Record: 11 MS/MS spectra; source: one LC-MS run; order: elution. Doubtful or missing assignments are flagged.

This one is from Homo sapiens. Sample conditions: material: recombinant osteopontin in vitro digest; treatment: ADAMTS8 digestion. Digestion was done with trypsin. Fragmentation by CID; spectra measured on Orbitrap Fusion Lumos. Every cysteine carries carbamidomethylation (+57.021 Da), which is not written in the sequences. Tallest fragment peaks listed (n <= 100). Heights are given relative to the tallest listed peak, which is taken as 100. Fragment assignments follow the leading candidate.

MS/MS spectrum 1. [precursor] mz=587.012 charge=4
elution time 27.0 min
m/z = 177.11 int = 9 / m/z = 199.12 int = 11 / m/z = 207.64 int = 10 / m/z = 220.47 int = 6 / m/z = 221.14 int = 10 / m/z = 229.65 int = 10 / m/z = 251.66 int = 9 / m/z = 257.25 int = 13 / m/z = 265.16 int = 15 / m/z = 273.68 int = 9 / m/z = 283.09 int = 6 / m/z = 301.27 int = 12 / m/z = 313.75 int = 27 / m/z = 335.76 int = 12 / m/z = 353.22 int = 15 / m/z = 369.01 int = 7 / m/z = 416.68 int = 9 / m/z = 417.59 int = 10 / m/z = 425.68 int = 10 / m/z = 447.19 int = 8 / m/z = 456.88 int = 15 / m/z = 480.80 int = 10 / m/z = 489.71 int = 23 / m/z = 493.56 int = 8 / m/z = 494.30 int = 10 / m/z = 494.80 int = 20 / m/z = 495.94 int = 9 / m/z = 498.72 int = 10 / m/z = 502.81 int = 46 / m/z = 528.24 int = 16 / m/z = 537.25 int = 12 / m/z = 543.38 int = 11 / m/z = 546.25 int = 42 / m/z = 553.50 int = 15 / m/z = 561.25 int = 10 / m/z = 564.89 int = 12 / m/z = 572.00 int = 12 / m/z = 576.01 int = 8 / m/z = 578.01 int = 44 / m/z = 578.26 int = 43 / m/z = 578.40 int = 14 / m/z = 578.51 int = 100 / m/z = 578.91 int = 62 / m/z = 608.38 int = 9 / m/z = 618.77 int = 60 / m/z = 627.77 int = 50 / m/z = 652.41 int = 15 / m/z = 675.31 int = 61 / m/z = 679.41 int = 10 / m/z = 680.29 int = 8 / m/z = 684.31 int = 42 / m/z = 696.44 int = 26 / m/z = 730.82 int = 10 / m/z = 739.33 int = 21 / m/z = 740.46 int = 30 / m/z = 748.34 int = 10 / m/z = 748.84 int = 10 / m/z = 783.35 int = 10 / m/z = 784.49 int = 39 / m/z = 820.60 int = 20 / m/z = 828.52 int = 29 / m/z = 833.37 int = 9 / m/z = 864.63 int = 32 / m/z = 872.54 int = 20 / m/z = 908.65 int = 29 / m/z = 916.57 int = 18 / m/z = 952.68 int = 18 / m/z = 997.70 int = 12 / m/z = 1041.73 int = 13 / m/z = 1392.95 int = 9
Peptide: unassigned

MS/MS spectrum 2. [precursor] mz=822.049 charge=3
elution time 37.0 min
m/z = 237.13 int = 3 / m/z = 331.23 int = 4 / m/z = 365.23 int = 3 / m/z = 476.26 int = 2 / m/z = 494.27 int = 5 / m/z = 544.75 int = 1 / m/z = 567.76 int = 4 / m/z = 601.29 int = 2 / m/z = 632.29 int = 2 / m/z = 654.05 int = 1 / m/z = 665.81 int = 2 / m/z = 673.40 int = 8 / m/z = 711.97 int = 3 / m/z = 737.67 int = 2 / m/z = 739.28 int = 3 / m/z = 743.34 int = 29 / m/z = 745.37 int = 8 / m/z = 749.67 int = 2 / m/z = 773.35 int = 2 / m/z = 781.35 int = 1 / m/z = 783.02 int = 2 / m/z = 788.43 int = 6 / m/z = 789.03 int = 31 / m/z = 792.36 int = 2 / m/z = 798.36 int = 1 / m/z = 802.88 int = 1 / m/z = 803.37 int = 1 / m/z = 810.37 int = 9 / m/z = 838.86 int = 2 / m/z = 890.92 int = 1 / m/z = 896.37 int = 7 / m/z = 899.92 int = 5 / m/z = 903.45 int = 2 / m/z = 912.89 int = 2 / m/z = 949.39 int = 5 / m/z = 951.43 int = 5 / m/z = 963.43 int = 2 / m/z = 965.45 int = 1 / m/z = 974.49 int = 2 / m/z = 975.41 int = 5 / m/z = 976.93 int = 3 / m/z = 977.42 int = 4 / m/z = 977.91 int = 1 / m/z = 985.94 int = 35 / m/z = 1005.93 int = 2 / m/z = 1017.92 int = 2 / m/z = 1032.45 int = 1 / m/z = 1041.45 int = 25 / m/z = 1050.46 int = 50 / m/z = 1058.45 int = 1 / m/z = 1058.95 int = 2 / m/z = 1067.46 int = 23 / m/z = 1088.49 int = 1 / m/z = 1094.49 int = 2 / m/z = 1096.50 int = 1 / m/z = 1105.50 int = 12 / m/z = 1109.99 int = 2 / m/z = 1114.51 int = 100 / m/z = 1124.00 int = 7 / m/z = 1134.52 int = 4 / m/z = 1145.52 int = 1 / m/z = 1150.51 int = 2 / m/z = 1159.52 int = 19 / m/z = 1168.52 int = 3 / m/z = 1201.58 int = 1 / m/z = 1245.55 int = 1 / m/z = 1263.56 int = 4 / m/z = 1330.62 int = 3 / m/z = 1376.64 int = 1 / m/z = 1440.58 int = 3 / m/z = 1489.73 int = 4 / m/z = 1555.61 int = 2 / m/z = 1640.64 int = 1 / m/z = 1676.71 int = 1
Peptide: no peptide assigned

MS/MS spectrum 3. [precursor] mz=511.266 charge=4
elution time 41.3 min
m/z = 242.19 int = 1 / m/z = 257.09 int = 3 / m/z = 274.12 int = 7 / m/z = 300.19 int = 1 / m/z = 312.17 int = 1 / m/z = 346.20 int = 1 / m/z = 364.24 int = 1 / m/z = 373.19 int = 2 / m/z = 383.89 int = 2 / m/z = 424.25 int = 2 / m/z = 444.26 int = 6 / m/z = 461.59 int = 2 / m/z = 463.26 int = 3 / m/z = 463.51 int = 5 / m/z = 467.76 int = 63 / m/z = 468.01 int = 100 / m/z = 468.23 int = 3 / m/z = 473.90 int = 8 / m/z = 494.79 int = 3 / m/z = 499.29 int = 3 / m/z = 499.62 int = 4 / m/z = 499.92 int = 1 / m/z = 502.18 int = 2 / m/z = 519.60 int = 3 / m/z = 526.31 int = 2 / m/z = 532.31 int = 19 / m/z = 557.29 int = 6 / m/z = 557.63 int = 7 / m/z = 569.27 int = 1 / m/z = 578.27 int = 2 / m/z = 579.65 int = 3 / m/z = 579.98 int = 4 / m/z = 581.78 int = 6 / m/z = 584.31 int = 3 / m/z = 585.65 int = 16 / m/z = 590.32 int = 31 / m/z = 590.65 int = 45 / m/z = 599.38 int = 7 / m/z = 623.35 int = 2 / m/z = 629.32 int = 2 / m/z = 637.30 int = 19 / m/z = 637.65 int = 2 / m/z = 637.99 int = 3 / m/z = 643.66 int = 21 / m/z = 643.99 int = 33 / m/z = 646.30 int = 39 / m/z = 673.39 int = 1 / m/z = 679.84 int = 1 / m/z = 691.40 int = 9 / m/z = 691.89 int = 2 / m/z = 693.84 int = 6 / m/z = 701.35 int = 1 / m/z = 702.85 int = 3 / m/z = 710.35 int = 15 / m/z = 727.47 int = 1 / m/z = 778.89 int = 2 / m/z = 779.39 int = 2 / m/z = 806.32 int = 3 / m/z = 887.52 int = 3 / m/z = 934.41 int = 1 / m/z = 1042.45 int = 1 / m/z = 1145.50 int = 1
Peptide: unidentified

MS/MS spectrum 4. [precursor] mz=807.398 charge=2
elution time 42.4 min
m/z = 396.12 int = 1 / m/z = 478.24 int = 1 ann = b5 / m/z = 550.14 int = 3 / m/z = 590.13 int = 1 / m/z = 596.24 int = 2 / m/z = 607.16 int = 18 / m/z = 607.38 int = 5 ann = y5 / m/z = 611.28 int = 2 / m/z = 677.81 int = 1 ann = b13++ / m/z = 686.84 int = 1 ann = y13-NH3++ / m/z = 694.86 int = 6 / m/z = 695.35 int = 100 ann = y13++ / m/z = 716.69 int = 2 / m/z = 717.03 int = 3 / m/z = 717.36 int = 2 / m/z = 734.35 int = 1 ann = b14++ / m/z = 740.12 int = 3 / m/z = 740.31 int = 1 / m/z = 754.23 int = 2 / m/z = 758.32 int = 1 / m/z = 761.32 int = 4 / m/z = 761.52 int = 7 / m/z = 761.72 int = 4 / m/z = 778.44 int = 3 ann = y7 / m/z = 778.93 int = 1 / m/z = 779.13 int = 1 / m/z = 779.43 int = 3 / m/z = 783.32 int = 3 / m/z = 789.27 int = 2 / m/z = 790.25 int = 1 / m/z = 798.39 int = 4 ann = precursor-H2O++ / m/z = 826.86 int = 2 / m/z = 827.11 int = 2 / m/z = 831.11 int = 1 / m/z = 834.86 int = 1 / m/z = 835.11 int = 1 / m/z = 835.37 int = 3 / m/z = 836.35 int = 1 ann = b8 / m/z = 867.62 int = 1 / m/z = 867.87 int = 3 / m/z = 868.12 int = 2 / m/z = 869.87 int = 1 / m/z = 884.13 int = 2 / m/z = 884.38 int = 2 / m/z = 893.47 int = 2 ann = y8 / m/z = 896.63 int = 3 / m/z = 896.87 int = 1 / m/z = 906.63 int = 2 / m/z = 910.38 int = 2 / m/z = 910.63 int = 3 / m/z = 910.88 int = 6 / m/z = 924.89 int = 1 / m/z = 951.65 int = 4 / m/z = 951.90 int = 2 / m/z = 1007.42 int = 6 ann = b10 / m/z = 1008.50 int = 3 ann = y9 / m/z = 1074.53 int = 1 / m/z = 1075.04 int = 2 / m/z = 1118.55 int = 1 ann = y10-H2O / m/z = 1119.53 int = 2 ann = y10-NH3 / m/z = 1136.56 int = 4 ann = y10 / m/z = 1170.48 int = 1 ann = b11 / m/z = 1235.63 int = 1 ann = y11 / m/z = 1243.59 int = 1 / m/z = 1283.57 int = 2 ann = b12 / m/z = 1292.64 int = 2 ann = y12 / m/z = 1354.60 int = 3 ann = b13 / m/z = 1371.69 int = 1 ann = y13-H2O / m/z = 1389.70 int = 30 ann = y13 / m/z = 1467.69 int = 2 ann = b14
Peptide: SHPGVQN(+0.98)DGNYLALK
Match confidence: more likely than not, 75%
Other candidates: SHPGVQNDGN(+0.98)YLALK [less likely, 20%]

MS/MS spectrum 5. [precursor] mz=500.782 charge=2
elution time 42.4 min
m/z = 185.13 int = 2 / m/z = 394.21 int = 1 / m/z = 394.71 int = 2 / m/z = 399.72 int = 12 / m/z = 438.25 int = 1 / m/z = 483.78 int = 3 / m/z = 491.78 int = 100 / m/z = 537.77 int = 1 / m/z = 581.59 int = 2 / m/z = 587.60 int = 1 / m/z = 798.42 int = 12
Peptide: no confident match

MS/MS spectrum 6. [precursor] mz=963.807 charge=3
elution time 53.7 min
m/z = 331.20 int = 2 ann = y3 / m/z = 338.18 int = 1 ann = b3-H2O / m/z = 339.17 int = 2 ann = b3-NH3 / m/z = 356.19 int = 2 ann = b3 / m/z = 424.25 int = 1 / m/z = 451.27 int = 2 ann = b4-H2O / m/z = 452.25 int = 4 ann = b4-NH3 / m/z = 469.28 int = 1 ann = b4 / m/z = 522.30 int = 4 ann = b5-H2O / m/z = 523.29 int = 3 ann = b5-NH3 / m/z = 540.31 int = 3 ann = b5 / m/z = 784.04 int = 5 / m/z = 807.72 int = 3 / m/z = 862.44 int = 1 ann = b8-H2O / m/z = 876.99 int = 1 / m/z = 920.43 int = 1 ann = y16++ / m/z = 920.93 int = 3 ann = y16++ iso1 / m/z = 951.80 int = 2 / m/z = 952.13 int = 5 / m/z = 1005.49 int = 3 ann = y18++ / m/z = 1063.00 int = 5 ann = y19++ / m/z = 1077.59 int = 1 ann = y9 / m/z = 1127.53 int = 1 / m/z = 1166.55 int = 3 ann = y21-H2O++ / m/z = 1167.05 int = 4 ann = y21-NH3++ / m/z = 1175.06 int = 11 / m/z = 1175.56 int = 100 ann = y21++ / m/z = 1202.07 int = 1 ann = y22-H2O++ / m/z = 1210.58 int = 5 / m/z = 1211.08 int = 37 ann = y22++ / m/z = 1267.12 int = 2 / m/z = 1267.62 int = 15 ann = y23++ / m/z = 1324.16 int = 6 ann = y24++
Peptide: QNLLAPQN(+0.98)AVSSEETNDFKQETLPSK
Match confidence: highly likely, 85%
Molecular formula: C123H197N33O47 | Intensity explained: 86% | Bond coverage: 9 of 25

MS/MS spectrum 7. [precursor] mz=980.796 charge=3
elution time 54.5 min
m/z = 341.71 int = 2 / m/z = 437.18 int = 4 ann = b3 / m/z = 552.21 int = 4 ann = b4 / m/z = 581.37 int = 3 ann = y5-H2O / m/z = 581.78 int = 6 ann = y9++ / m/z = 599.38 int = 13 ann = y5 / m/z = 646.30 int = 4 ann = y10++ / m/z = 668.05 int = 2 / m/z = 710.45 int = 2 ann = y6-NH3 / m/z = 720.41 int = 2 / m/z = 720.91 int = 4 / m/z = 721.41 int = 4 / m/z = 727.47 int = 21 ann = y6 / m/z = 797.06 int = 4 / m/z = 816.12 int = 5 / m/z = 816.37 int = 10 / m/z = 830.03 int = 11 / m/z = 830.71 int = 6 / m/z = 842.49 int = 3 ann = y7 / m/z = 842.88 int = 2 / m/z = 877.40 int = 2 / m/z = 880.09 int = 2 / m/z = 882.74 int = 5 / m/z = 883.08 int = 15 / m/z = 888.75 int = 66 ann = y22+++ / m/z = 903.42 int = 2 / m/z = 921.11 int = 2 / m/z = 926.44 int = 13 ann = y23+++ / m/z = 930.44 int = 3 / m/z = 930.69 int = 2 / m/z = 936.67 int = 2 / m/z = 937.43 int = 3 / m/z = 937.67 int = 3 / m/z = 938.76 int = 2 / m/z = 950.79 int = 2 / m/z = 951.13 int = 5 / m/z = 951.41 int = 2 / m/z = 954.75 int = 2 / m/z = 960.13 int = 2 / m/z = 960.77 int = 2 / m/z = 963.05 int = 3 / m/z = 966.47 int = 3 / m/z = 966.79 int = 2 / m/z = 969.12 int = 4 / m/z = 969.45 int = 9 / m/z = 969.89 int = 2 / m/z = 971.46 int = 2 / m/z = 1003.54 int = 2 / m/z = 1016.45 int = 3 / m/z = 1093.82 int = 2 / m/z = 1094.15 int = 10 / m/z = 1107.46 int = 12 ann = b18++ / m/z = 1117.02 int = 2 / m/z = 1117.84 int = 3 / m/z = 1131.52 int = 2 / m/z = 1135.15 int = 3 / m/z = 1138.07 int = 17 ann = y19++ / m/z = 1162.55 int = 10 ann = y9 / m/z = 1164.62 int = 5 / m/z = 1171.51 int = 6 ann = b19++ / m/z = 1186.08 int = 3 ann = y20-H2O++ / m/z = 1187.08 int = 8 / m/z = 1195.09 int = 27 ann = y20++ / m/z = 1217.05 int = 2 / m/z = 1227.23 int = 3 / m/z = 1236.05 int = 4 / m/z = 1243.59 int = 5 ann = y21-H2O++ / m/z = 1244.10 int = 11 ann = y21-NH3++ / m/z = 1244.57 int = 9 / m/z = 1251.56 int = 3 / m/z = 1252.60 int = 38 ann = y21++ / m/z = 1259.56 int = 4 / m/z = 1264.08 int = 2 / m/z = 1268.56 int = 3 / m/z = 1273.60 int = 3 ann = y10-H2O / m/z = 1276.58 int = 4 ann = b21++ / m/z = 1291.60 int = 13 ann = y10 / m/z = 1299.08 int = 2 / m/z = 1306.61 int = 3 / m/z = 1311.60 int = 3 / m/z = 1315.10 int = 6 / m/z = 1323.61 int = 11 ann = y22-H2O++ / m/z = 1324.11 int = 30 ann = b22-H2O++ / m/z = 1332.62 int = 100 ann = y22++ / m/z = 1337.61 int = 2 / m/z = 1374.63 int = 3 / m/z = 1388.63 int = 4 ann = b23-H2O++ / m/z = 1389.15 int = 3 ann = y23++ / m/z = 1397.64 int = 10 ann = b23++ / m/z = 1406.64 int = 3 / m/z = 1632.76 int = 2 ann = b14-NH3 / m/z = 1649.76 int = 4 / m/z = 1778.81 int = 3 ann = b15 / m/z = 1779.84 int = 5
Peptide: YICDNQ(-17.03)DTISSKLKECCDKPLLEK
Match confidence: about even, 55%
Other candidates: YICDN(-17.03)QDTISSKLKECCDKPLLEK [less likely, 15%]

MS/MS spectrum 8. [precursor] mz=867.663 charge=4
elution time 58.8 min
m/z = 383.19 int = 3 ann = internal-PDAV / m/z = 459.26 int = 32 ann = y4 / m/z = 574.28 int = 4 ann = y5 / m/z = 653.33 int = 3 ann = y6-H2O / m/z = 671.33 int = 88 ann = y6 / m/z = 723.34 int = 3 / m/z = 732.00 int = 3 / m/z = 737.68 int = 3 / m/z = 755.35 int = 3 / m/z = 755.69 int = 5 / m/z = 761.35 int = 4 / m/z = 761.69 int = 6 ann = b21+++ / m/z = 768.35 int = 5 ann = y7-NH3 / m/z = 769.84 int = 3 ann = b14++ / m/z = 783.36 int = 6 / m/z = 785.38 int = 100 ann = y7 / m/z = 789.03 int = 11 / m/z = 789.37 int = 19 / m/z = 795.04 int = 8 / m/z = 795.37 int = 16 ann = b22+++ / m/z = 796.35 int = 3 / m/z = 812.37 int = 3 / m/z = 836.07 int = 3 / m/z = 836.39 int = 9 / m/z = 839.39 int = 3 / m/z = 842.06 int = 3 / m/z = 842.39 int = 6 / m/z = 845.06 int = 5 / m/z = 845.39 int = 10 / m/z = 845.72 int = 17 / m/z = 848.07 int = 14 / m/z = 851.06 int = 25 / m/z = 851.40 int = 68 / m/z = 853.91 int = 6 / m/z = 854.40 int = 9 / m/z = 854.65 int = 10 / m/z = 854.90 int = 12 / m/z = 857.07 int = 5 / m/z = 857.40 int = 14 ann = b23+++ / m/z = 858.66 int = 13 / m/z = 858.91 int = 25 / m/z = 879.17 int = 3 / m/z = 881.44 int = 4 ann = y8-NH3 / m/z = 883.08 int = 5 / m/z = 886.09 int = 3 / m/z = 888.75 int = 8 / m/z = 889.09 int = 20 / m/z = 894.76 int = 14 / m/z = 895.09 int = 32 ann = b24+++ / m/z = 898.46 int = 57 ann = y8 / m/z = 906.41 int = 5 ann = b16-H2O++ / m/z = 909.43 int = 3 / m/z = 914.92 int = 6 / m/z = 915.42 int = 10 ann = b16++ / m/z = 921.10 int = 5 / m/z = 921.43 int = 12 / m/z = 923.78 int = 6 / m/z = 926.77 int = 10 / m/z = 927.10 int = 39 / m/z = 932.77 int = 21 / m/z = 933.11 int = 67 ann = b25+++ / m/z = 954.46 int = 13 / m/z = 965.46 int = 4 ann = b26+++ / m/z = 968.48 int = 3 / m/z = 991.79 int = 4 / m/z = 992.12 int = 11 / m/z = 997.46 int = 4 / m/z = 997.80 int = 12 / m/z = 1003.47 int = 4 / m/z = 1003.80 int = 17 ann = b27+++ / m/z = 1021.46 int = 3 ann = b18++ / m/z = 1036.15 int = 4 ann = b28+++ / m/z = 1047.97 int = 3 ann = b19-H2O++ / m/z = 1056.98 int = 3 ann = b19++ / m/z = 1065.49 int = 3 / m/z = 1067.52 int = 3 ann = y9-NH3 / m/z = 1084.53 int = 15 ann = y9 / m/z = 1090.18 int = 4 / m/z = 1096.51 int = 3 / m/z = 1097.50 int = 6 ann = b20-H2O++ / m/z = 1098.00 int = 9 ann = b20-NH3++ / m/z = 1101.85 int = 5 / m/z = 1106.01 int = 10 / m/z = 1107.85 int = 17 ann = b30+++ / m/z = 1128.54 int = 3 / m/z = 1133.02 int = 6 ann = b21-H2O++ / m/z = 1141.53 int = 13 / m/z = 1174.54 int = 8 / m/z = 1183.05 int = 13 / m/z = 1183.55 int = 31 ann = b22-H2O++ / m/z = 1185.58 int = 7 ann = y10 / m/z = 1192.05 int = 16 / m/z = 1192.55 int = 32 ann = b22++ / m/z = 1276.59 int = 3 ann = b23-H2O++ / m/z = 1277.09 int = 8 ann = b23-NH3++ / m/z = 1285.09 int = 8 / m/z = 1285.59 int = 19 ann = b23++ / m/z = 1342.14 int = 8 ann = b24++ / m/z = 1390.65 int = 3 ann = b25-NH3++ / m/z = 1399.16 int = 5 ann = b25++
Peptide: Q(+0.98)ADSGSSEEKQLYNKYPDAVATWLNPDPSQK
Match confidence: about even, 60%
Other candidates: QADSGSSEEKQLYN(+0.98)KYPDAVATWLNPDPSQK [less likely, 15%]; QADSGSSEEKQ(+0.98)LYNKYPDAVATWLNPDPSQK [less likely, 10%]

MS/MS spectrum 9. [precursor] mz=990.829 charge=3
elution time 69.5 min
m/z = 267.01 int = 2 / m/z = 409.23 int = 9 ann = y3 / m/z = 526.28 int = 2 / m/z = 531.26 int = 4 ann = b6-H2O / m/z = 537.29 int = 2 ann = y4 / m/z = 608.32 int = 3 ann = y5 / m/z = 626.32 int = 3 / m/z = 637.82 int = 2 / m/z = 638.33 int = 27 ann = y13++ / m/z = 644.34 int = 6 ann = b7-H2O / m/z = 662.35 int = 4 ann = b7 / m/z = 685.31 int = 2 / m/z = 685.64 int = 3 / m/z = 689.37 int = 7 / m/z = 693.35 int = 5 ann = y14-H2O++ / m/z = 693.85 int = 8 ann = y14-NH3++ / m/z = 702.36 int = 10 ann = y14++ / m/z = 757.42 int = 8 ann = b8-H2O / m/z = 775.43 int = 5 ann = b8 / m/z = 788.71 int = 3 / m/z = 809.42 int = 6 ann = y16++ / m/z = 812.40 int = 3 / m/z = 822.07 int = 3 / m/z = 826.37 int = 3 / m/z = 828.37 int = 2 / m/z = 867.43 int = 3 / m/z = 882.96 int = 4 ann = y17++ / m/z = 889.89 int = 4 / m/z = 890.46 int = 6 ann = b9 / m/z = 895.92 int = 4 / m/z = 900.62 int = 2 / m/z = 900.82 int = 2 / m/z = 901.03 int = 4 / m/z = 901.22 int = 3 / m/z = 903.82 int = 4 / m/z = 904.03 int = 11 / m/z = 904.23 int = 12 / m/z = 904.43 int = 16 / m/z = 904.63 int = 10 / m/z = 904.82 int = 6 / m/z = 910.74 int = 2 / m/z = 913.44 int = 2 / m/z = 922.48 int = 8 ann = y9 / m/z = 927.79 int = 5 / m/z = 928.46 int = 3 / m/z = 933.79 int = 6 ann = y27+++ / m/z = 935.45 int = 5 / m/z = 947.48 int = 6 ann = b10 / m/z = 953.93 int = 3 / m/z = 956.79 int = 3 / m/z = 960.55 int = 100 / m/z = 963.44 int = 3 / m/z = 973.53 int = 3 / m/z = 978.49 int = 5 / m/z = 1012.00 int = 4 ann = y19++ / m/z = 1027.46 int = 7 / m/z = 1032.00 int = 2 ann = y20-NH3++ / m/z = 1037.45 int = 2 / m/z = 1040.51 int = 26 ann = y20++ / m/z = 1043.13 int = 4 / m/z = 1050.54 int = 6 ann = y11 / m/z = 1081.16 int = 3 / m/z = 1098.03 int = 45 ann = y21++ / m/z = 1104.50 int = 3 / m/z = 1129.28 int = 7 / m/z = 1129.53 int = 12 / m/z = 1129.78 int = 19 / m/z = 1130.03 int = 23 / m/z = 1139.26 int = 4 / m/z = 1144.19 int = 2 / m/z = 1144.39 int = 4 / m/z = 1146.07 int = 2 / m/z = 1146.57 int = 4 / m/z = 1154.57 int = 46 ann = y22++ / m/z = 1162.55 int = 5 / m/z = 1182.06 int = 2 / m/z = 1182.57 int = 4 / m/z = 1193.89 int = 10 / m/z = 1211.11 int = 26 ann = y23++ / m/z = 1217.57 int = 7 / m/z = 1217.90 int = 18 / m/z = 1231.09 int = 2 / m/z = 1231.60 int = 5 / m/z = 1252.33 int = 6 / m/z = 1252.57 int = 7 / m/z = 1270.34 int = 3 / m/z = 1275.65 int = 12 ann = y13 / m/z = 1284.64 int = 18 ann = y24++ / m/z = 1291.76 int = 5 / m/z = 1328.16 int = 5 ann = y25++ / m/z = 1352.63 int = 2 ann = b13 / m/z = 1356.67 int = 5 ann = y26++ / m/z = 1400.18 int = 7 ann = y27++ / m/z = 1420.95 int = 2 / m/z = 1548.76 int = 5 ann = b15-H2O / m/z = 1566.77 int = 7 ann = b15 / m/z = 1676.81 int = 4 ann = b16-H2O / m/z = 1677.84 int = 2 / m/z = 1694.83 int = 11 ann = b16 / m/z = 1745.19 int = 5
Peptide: GLSGSFLLDGEEFTIQPQGAGGSLAQPHR at M+1
Match confidence: almost certain, 99%
Molecular formula: C130H201N37O43 | Intensity explained: 46% | Bond coverage: 18 of 28

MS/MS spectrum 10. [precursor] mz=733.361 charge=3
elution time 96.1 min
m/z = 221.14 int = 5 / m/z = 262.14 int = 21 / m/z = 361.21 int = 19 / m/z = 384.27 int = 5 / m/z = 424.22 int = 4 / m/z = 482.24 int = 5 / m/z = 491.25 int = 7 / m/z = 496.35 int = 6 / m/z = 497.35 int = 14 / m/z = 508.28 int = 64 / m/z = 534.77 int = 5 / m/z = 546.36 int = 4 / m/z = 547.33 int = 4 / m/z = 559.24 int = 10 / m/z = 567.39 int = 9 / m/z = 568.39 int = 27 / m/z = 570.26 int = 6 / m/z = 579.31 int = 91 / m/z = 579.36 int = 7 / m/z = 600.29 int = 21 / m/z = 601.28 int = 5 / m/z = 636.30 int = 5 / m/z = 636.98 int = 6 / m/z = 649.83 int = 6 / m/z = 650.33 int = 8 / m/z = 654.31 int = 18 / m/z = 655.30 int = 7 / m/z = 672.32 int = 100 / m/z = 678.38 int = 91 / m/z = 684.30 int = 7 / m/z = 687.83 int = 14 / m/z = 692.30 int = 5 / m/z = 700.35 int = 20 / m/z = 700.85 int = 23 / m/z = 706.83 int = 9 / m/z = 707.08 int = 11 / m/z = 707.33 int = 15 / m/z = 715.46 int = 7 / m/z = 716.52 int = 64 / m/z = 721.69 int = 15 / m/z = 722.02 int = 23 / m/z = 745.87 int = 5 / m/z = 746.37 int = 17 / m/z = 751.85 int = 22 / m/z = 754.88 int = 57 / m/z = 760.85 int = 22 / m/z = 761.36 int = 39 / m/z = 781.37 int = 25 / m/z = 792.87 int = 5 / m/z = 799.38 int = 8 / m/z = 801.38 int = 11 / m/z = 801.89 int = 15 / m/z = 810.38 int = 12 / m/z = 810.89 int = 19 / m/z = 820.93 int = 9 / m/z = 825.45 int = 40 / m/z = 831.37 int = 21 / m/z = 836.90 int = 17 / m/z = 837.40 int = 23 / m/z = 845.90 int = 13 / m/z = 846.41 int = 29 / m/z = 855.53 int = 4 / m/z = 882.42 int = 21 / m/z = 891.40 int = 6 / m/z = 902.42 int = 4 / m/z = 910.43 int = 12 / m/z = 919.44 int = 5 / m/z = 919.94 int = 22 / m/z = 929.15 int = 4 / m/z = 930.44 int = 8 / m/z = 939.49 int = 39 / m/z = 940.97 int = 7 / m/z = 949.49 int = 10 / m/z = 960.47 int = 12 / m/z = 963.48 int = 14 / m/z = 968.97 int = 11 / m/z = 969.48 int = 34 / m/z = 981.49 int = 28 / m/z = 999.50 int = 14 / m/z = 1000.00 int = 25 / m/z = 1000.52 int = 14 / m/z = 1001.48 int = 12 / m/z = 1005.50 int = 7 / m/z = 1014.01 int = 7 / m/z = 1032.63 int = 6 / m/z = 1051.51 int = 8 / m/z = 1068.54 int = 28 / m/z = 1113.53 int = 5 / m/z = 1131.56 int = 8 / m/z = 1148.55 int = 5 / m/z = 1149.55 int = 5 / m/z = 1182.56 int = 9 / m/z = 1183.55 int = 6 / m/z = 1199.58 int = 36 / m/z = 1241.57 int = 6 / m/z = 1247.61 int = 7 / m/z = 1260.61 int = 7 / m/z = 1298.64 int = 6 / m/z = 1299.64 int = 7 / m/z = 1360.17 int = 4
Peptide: unknown

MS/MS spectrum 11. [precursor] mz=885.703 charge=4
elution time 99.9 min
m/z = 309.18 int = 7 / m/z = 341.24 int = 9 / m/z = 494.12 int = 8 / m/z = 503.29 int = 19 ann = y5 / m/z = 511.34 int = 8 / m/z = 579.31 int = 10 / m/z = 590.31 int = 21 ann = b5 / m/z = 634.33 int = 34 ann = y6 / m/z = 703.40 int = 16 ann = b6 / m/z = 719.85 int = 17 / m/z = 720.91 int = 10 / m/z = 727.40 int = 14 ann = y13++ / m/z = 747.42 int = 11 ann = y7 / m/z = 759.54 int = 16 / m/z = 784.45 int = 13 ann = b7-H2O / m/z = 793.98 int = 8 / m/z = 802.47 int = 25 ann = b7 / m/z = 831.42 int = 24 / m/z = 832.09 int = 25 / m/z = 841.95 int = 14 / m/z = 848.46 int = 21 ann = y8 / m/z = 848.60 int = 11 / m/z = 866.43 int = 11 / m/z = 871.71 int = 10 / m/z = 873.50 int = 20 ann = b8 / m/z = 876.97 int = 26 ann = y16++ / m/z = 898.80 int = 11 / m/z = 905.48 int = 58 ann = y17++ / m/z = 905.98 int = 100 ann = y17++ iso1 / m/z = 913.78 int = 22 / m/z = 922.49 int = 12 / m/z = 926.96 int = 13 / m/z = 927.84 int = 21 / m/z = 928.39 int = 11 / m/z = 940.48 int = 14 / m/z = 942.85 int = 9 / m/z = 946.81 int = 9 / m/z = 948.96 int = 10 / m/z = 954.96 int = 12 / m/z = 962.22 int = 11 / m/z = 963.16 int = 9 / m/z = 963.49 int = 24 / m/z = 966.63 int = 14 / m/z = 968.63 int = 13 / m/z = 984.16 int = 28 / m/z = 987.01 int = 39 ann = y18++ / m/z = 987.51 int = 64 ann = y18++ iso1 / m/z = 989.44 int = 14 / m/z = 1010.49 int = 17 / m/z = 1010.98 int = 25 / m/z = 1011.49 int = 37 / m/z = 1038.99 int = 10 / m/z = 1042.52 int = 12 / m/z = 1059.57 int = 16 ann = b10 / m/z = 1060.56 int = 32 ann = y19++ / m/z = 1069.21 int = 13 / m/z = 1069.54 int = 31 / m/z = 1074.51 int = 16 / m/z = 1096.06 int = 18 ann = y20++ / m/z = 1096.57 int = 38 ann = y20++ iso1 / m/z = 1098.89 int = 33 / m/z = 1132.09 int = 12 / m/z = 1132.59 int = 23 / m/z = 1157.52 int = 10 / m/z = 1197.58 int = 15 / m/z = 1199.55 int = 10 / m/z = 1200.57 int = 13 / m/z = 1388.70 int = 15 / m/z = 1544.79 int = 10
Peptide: FVETLLVADASMAAFYGADLQNHILTLMSVAAR at M+1
Match confidence: more likely than not, 80%